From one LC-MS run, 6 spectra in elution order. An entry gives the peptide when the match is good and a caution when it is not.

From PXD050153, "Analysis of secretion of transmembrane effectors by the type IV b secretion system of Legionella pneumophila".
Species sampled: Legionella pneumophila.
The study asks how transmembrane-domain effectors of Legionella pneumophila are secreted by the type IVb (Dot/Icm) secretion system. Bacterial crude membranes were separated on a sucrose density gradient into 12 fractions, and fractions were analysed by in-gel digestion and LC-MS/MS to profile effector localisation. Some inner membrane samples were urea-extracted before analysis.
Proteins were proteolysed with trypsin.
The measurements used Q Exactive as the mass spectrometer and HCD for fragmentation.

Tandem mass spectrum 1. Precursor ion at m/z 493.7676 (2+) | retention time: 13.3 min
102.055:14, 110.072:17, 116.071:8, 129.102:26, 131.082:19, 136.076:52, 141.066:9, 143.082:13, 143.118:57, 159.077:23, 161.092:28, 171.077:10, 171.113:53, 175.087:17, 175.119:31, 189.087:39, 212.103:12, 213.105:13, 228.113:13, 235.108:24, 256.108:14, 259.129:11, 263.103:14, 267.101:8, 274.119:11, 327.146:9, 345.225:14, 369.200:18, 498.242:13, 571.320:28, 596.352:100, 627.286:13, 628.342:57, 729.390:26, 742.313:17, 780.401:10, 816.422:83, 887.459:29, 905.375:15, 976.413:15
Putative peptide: VASTGPEGLR
Reliability: very strong, 99%
Intensity explained: 40%; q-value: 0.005; Residues the ladder does not order: P6-E7, G8-L9
Annotation:
y8: 816.42
y6: 628.34
a2: 143.12
b2: 171.11
y1: 175.12
y9: 887.46
y5: 571.32
y7: 729.39
imm E: 102.06
y3: 345.23

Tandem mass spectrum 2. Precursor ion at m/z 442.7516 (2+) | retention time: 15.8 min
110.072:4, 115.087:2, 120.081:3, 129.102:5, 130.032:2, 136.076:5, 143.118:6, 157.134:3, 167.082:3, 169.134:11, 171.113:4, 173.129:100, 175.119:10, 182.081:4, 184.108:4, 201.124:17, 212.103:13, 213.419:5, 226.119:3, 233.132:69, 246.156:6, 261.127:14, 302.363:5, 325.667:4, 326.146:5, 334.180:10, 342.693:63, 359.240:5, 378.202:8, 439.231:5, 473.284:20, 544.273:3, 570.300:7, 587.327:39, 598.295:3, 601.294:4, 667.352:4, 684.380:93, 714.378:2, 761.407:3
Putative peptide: SLPNNLAR
Reliability: strong, 95%
Intensity explained: 69%; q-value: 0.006; Residues the ladder does not order: S1-L2
Annotation:
a2: 173.13
y6: 684.38
y6++: 342.69
y5: 587.33
y4: 473.28
b2: 201.12
internal-PN: 212.10
y6-NH3++: 334.18
y1: 175.12
y5-NH3: 570.30
y2: 246.16
y3: 359.24
internal-LPNN: 439.23
internal-PNN: 326.15
internal-PN-CO: 184.11
y6-NH3: 667.35

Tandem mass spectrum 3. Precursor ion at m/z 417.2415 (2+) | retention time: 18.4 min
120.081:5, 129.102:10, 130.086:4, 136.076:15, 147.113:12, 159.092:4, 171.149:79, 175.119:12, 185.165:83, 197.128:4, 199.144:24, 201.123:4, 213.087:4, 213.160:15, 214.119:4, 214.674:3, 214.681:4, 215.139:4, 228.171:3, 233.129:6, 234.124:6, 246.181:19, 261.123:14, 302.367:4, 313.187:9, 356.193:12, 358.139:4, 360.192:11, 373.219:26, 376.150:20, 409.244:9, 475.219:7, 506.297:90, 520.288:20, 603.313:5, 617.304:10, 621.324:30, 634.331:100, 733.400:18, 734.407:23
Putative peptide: VIDPYVK
Reliability: very strong, 99%
Intensity explained: 52%; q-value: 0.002; Residues the ladder does not order: none
Annotation:
y4: 506.30
a2: 185.17
y5: 621.32
y6: 734.41
internal-DPY: 376.15
y2: 246.18
imm Y: 136.08
b2: 213.16
internal-PY: 261.12
y1: 147.11
internal-PYV: 360.19
y1-H2O: 129.10
y3: 409.24
internal-DPYV: 475.22
internal-PY-CO: 233.13
y5-H2O: 603.31
y1-NH3: 130.09
internal-DP: 213.09
y2-H2O: 228.17

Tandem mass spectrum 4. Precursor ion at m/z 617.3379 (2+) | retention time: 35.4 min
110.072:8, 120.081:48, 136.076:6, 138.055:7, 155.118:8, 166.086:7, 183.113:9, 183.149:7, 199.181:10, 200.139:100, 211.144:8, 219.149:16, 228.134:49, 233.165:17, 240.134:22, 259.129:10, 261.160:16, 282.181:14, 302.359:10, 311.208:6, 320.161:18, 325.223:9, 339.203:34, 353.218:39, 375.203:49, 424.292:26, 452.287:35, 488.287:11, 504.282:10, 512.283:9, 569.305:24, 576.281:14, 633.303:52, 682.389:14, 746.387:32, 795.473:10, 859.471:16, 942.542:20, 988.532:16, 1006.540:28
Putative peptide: NIFLIGPM(ox)GAGK
Reliability: strong, 90%
Intensity explained: 60%; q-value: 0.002; Protein: Shikimate kinase (aroK, Q5ZX01); Species: Legionella pneumophila; Residues the ladder does not order: N1-I2, P7-K12
Annotation:
a2: 200.14
y7: 633.30
b3: 375.20
b2: 228.13
imm F: 120.08
y8: 746.39
y10: 1006.54
y7-CH4SO: 569.31
y10-CH4SO: 942.54
internal-IF-CO: 233.17
y9: 859.47
internal-IF: 261.16
y8-CH4SO: 682.39
y6: 576.28
b4: 488.29
y9-CH4SO: 795.47
y6-CH4SO: 512.28

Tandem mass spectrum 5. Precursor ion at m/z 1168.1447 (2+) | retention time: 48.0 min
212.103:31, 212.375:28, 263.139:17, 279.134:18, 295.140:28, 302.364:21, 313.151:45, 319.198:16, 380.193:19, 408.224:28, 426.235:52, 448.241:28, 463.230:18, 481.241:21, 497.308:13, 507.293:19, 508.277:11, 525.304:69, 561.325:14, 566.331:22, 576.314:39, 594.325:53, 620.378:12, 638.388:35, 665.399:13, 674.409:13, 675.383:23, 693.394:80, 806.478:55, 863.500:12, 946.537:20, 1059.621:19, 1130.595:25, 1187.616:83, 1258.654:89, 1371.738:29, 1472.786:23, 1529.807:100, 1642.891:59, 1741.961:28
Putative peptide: no confident match

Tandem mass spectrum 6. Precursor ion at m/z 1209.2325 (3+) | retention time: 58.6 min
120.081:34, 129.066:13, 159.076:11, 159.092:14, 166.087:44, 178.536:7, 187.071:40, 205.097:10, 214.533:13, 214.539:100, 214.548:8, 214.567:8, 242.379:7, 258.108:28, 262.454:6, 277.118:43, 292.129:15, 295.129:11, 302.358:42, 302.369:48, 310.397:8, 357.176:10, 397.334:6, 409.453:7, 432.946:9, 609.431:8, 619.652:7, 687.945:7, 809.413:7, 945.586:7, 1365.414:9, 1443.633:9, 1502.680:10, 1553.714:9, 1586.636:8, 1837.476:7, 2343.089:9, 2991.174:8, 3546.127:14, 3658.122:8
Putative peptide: no peptide assigned